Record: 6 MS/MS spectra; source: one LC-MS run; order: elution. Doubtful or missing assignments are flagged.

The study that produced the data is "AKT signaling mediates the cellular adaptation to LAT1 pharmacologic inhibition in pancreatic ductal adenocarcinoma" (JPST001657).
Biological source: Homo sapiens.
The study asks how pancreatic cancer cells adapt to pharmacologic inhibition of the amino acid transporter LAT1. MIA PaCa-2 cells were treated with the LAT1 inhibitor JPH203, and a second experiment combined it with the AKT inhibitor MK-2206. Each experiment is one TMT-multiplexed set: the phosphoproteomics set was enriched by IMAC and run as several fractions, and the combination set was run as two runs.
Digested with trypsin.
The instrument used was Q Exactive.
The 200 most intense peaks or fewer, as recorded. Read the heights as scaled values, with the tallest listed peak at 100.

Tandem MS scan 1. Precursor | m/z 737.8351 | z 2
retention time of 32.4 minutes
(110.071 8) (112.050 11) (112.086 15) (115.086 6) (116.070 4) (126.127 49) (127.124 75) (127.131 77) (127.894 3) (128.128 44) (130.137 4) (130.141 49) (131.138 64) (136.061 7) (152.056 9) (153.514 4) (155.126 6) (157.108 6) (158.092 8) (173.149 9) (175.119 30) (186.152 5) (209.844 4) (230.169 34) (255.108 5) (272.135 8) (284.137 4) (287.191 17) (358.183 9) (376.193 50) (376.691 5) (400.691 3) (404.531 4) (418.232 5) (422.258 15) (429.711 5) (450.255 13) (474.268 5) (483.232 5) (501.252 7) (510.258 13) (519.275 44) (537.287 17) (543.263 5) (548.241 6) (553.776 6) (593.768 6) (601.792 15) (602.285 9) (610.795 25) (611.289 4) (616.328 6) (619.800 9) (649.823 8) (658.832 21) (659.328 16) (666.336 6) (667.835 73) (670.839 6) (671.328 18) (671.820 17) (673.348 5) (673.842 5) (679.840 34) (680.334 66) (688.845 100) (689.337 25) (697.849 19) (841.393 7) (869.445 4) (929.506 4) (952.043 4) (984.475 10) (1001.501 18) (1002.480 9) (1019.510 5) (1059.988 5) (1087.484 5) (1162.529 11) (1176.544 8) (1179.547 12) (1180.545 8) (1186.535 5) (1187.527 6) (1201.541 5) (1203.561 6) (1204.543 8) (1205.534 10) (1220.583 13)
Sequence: [TMT6plex]-GYS[Phospho]PGRGDSNR, 0.99
Molecular formula: C54[13C]4H93N19[15N]O23P
Mass error: -0.6 ppm
Protein: BCLAF1 and THRAP3 family member 3 (BCLAF3, A2AJT9)
Species: Homo sapiens
Observed mass: 1473.656 Da
Marked peaks: [(112.086, "Imm-R-NH3"), (126.127, "tag reporter"), (127.124, "tag reporter"), (127.131, "tag reporter"), (128.128, "tag reporter"), (130.137, "tag reporter"), (130.141, "tag reporter"), (131.138, "tag reporter"), (157.108, "y1-H2O"), (158.092, "y1-NH3"), (175.119, "y1"), (230.169, "cleaved tag"), (272.135, "y2-NH3"), (287.191, "b1"), (358.183, "y3-H2O"), (376.193, "y3"), (422.258, "a2"), (429.711, "y8++"), (450.255, "b2"), (483.232, "internal PGRGD"), (501.252, "b8-H3PO4++"), (519.275, "b3-H3PO4"), (548.241, "y5"), (601.792, "b10-H3PO4++"), (616.328, "b4-H3PO4"), (673.348, "b5-H3PO4"), (688.845, "precursor-H3PO4++"), (841.393, "y8-NH3"), (1001.501, "b8-H3PO4")]

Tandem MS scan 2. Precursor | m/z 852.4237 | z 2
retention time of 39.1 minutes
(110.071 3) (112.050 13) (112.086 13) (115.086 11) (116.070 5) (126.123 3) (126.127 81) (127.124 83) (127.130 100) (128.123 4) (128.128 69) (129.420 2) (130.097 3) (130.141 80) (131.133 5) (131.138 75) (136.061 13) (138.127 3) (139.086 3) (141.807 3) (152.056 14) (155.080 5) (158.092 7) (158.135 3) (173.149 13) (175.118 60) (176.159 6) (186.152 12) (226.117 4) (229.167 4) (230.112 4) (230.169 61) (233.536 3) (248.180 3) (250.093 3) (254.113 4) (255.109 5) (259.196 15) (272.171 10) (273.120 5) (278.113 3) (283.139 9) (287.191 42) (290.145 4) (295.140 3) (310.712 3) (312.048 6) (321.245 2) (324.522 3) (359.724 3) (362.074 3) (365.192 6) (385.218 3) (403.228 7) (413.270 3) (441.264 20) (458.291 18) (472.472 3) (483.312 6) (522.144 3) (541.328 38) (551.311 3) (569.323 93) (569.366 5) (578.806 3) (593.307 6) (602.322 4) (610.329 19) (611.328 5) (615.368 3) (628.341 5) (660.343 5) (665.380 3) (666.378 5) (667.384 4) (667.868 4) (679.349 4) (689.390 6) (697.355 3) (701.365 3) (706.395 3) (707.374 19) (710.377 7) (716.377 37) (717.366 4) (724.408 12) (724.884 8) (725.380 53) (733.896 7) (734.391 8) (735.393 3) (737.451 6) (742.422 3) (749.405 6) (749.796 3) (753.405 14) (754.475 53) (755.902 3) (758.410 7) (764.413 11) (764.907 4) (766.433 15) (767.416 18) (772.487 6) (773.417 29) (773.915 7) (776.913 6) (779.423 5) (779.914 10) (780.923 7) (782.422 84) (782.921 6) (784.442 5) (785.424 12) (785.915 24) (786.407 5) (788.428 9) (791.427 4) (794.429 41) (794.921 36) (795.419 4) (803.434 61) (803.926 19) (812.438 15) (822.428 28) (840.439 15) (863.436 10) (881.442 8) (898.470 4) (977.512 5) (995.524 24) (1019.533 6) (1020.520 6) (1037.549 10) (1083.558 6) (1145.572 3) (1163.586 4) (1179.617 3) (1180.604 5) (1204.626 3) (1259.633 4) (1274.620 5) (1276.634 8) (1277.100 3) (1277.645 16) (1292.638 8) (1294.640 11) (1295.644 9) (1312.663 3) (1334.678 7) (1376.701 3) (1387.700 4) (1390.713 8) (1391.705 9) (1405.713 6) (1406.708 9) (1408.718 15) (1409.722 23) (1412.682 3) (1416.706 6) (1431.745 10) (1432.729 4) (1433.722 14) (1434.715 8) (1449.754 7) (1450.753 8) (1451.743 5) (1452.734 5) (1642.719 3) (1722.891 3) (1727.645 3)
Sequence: [TMT6plex]-GPGQPSS[Phospho]PQRLDR, 0.98
Molecular formula: C65[13C]4H116N22[15N]O25P
Mass error: -1.5 ppm
Protein: CD2 antigen cytoplasmic tail-binding protein 2 (CD2BP2, O95400)
Species: Homo sapiens
Observed mass: 1702.833 Da
Marked peaks: [(112.086, "Imm-R-NH3"), (126.123, "tag reporter"), (126.127, "tag reporter"), (127.124, "tag reporter"), (127.130, "tag reporter"), (128.123, "tag reporter"), (128.128, "tag reporter"), (130.141, "tag reporter"), (131.133, "tag reporter"), (131.138, "tag reporter"), (158.092, "y1-NH3"), (175.118, "y1"), (230.169, "cleaved tag"), (259.196, "a1"), (273.120, "y2-NH3"), (283.139, "internal PGQ"), (287.191, "b1"), (290.145, "y2"), (385.218, "y3-H2O"), (403.228, "y3"), (413.270, "a3"), (441.264, "b3"), (541.328, "a4"), (551.311, "b4-H2O"), (569.323, "b4"), (602.322, "b10-H3PO4++"), (610.329, "internal PQRLD"), (611.328, "internal PQRLD isotope"), (660.343, "y12-H3PO4++"), (666.378, "b5"), (667.384, "b5 isotope"), (716.377, "b12-H3PO4++"), (753.405, "b6"), (766.433, "y6-H2O"), (767.416, "y6-NH3"), (784.442, "y6"), (803.434, "precursor-H3PO4++"), (822.428, "b7-H3PO4"), (1037.549, "y9-H3PO4"), (1431.745, "b12-H3PO4")]

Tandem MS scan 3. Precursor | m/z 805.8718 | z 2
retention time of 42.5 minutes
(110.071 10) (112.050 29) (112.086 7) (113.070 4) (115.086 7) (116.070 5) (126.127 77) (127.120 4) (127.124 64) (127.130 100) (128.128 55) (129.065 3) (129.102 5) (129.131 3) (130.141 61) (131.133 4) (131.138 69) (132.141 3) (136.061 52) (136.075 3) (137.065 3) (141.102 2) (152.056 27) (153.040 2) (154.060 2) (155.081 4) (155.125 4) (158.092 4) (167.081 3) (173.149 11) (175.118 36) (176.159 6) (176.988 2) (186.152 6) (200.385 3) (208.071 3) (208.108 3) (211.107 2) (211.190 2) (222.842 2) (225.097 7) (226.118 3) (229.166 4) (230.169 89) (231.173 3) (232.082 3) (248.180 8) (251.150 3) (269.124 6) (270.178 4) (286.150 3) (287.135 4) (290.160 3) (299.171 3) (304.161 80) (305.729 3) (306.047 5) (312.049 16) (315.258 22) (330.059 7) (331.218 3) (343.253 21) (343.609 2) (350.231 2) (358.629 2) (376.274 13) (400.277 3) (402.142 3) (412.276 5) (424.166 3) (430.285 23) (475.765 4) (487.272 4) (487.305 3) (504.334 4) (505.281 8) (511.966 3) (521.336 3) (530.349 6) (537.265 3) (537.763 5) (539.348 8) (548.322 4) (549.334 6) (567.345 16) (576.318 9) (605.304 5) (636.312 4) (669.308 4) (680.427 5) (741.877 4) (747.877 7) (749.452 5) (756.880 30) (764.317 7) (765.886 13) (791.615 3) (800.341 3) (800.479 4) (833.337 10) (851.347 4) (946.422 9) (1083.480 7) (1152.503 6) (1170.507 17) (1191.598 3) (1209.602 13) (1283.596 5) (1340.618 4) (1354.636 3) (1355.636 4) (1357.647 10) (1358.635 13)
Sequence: [TMT6plex]-ISHLS[Phospho]GSGSGDER, 0.98
Molecular formula: C59[13C]4H105N19[15N]O27P
Mass error: -0.6 ppm
Protein: RNA-binding protein 15 (RBM15, Q96T37)
Species: Homo sapiens
Observed mass: 1609.729 Da
Marked peaks: [(110.071, "Imm-H"), (112.086, "Imm-R-NH3"), (126.127, "tag reporter"), (127.120, "tag reporter"), (127.124, "tag reporter"), (127.130, "tag reporter"), (128.128, "tag reporter"), (129.131, "tag reporter"), (130.141, "tag reporter"), (131.133, "tag reporter"), (131.138, "tag reporter"), (132.141, "tag reporter isotope"), (158.092, "y1-NH3"), (175.118, "y1"), (230.169, "cleaved tag"), (231.173, "cleaved tag isotope"), (286.150, "y2-H2O"), (287.135, "y2-NH3"), (304.161, "y2"), (315.258, "a1"), (343.253, "b1"), (412.276, "b2-H2O"), (430.285, "b2"), (475.765, "b8-H3PO4++"), (539.348, "a3"), (549.334, "b3-H2O"), (567.345, "b3"), (605.304, "b11-H3PO4++"), (680.427, "b4"), (749.452, "b5-H3PO4"), (756.880, "precursor-H3PO4++"), (764.317, "y8"), (833.337, "y9-H3PO4"), (946.422, "y10-H3PO4"), (1083.480, "y11-H3PO4"), (1170.507, "y12-H3PO4"), (1209.602, "b11-H3PO4")]

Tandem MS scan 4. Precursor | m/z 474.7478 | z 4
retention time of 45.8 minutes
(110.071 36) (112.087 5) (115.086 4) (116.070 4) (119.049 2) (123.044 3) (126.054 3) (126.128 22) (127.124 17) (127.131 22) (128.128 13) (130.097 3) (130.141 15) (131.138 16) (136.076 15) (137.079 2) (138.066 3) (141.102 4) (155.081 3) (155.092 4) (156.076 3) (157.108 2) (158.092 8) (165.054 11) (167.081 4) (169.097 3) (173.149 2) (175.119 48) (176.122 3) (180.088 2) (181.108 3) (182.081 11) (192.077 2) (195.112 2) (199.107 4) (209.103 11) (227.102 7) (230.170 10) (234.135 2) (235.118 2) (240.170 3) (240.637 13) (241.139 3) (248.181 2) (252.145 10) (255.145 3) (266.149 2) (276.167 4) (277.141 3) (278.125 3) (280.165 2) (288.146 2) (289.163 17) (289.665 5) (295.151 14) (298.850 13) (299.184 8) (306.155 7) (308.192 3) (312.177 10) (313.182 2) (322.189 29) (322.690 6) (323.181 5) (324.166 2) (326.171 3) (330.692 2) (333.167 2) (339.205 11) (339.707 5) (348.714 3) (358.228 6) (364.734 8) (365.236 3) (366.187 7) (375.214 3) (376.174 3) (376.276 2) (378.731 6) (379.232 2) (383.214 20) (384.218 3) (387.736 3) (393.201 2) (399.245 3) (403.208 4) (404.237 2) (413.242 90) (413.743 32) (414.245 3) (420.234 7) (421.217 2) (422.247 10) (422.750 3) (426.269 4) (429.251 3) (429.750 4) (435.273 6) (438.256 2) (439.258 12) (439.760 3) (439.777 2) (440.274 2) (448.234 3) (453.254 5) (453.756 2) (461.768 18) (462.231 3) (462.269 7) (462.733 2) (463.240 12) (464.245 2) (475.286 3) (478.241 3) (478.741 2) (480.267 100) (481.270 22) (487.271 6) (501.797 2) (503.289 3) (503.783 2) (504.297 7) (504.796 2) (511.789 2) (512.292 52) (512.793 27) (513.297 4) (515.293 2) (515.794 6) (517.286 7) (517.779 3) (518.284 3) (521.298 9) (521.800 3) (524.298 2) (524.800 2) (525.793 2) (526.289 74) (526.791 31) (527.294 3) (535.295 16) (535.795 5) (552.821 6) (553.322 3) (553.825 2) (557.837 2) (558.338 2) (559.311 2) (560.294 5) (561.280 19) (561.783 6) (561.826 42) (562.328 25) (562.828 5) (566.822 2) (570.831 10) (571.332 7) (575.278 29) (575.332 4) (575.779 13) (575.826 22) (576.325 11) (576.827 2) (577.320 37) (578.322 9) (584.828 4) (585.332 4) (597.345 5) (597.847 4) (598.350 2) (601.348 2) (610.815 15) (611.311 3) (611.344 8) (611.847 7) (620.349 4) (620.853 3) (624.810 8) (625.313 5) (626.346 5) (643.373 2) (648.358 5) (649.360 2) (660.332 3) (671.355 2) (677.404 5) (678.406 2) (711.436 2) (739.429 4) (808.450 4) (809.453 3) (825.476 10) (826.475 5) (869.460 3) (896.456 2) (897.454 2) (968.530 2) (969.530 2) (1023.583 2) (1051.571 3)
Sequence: [TMT6plex]-QERLS[Phospho]PEVAPPAHR, 0.99
Molecular formula: C76[13C]4H132N24[15N]O26P
Mass error: +0.2 ppm
Protein: Smad nuclear-interacting protein 1 (SNIP1, Q8TAD8)
Species: Homo sapiens
Observed mass: 1894.962 Da
Marked peaks: [(110.071, "Imm-H"), (112.087, "Imm-R-NH3"), (126.128, "tag reporter"), (127.124, "tag reporter"), (127.131, "tag reporter"), (128.128, "tag reporter"), (130.141, "tag reporter"), (131.138, "tag reporter"), (141.102, "internal AP-CO"), (157.108, "y1-H2O"), (158.092, "y1-NH3"), (169.097, "internal AP"), (175.119, "y1"), (176.122, "y1 isotope"), (181.108, "internal AH-CO"), (195.112, "internal PP"), (199.107, "internal PE-CO"), (209.103, "internal AH"), (227.102, "internal PE"), (230.170, "cleaved tag"), (240.637, "y4++"), (241.139, "y4++ isotope"), (266.149, "internal APP"), (289.163, "y5++"), (289.665, "y5++ isotope"), (295.151, "y2-NH3"), (306.155, "internal PAH"), (312.177, "y2"), (313.182, "y2 isotope"), (322.189, "b3++"), (322.690, "b3++ isotope"), (326.171, "internal PEV"), (358.228, "b1"), (366.187, "y3-NH3"), (378.731, "b4++"), (379.232, "b4++ isotope"), (383.214, "y3"), (384.218, "y3 isotope"), (403.208, "internal PPAH"), (413.242, "b5-H3PO4++"), (413.743, "b5-H3PO4++ isotope"), (414.245, "b5-H3PO4++ 2nd isotope"), (461.768, "b6-H3PO4++"), (462.231, "b5++"), (462.269, "b6-H3PO4++ isotope"), (462.733, "b5++ isotope"), (463.240, "y4-NH3"), (464.245, "y4-NH3 isotope"), (480.267, "y4"), (481.270, "y4 isotope"), (487.271, "b2"), (526.289, "b7-H3PO4++"), (526.791, "b7-H3PO4++ isotope"), (527.294, "b7-H3PO4++ 2nd isotope"), (560.294, "y5-NH3"), (575.278, "b7++"), (575.779, "b7++ isotope"), (575.826, "b8-H3PO4++"), (576.325, "b8-H3PO4++ isotope"), (576.827, "b8-H3PO4++ 2nd isotope"), (577.320, "y5"), (578.322, "y5 isotope"), (611.344, "b9-H3PO4++"), (611.847, "b9-H3PO4++ isotope"), (624.810, "b8++"), (625.313, "b8++ isotope"), (626.346, "b3-NH3"), (643.373, "b3"), (648.358, "y6"), (649.360, "y6 isotope"), (660.332, "b9++"), (739.429, "b4-NH3"), (825.476, "b5-H3PO4"), (826.475, "b5-H3PO4 isotope"), (1051.571, "b7-H3PO4")]

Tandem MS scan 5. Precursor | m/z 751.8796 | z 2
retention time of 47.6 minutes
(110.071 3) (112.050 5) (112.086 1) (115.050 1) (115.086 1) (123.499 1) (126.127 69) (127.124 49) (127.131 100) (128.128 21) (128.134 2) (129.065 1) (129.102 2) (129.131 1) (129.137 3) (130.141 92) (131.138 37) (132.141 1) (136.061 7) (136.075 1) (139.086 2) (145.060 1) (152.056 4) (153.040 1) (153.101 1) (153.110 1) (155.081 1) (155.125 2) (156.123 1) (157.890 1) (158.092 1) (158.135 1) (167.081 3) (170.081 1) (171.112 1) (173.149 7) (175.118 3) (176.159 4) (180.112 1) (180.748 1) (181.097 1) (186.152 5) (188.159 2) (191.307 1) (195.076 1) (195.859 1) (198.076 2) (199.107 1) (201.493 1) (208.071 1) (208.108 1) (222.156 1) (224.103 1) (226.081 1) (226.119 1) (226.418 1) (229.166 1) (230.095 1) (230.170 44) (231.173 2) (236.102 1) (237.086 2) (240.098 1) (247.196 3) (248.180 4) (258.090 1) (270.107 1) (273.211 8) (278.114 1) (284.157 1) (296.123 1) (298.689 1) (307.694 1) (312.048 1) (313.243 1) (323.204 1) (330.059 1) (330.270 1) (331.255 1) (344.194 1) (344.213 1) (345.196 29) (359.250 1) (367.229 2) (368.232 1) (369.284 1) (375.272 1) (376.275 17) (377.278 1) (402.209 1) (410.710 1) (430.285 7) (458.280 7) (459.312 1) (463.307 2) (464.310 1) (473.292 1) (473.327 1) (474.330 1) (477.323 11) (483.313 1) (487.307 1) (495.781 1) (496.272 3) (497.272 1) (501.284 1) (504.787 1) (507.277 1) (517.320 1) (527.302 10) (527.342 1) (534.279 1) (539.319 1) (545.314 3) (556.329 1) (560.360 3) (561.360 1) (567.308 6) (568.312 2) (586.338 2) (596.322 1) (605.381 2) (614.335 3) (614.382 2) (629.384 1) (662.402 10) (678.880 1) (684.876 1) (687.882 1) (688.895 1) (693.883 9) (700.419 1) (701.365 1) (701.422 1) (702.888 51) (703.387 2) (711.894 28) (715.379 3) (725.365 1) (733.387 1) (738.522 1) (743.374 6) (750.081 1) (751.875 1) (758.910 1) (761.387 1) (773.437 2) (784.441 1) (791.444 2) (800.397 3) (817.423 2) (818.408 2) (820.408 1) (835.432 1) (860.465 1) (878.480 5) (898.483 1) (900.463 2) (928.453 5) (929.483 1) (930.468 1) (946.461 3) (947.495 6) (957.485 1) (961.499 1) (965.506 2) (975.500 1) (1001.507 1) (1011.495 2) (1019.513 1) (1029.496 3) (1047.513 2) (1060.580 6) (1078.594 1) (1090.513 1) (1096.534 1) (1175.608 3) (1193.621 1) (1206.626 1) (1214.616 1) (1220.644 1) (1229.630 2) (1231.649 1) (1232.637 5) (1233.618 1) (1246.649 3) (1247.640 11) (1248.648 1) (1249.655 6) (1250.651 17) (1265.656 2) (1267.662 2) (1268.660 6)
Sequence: [TMT6plex]-DLS[Phospho]SEGQTK[TMT6plex], 0.55; else [TMT6plex]-DLSS[Phospho]EGQTK[TMT6plex], 0.40
Protein: Centromere protein Q (CENPQ, Q7L2Z9)
Species: Homo sapiens
Observed mass: 1501.745 Da
Marked peaks for the leading candidate: [(126.127, "tag reporter"), (127.124, "tag reporter"), (127.131, "tag reporter"), (128.128, "tag reporter"), (128.134, "tag reporter"), (129.131, "tag reporter"), (129.137, "tag reporter"), (130.141, "tag reporter"), (131.138, "tag reporter"), (132.141, "tag reporter isotope"), (230.170, "cleaved tag"), (231.173, "cleaved tag isotope"), (345.196, "b1"), (359.250, "y1-NH3"), (376.275, "y1"), (377.278, "y1 isotope"), (430.285, "a2"), (458.280, "b2"), (459.312, "y2-H2O"), (477.323, "y2"), (527.302, "b3-H3PO4"), (605.381, "y3"), (614.335, "b4-H3PO4"), (662.402, "y4"), (702.888, "precursor-H3PO4++"), (703.387, "precursor-H3PO4++ isotope"), (751.875, "precursor++"), (773.437, "y5-H2O"), (791.444, "y5"), (800.397, "b6-H3PO4"), (860.465, "y6-H2O"), (878.480, "y6"), (928.453, "b7-H3PO4"), (947.495, "y7-H3PO4"), (1029.496, "b8-H3PO4"), (1060.580, "y8-H3PO4")]

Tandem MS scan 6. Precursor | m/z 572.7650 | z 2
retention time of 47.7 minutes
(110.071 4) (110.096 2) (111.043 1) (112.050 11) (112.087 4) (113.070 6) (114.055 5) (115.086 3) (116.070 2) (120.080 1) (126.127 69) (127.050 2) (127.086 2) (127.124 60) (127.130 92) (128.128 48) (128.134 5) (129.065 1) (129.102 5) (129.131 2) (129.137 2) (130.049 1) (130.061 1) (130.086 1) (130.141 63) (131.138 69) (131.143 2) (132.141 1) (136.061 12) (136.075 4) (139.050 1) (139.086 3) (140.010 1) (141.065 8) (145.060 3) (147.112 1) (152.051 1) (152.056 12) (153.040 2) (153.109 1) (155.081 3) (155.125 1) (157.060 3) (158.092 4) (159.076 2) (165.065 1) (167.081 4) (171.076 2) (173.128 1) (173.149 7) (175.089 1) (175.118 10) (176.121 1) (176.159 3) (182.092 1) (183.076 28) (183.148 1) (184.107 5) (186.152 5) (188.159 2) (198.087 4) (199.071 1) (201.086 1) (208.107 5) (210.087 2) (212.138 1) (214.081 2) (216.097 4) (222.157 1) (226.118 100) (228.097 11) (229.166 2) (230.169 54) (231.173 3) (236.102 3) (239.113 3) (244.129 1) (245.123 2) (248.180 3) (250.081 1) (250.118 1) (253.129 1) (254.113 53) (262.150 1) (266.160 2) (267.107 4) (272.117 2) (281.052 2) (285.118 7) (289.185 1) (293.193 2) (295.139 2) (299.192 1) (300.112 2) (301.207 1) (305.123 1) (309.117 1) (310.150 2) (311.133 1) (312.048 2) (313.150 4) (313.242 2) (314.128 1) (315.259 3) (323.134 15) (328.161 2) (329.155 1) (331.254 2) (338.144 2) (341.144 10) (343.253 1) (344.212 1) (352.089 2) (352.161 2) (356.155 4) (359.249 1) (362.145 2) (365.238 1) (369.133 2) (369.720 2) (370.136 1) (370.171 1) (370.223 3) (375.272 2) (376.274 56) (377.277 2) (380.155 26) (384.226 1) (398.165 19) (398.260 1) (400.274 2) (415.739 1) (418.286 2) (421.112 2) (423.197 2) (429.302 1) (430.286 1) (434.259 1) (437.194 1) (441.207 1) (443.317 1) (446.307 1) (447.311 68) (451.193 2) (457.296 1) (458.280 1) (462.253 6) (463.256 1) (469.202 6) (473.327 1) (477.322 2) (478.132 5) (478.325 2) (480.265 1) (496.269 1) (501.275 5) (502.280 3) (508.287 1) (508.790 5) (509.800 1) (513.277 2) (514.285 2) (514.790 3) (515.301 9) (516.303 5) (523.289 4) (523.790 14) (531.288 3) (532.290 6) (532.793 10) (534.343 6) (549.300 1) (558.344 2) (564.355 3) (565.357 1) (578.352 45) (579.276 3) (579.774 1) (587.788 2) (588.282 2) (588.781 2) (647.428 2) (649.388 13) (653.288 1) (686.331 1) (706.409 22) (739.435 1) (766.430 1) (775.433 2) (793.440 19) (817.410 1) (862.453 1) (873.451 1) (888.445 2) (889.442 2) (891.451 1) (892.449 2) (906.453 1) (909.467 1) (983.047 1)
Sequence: [Acetyl]-AS[Phospho]ASGAMAK[TMT6plex], 0.99
Molecular formula: C41[13C]4H79N11[15N]O18PS
Mass error: -3.8 ppm
Protein: Vesicle-associated membrane protein-associated protein A (VAPA, Q9P0L0)
Species: Homo sapiens
Observed mass: 1143.515 Da
Marked peaks: [(114.055, "b1"), (126.127, "tag reporter"), (127.050, "internal SG-H2O"), (127.124, "tag reporter"), (127.130, "tag reporter"), (128.128, "tag reporter"), (128.134, "tag reporter"), (129.065, "internal GA"), (129.131, "tag reporter"), (129.137, "tag reporter"), (130.141, "tag reporter"), (131.138, "tag reporter"), (131.143, "tag reporter"), (132.141, "tag reporter isotope"), (141.065, "internal AS-H2O"), (145.060, "internal SG"), (159.076, "internal AS"), (183.076, "b2-H3PO4"), (198.087, "internal ASG-H2O"), (216.097, "internal ASG"), (230.169, "cleaved tag"), (231.173, "cleaved tag isotope"), (254.113, "b3-H3PO4"), (281.052, "b2"), (341.144, "b4-H3PO4"), (352.089, "b3"), (359.249, "y1-NH3"), (376.274, "y1"), (377.277, "y1 isotope"), (398.165, "b5-H3PO4"), (421.112, "b4-H2O"), (429.302, "y2-H2O"), (430.286, "y2-NH3"), (447.311, "y2"), (469.202, "b6-H3PO4"), (478.132, "b5-H2O"), (578.352, "y3"), (649.388, "y4"), (706.409, "y5"), (775.433, "y6-H2O"), (793.440, "y6")]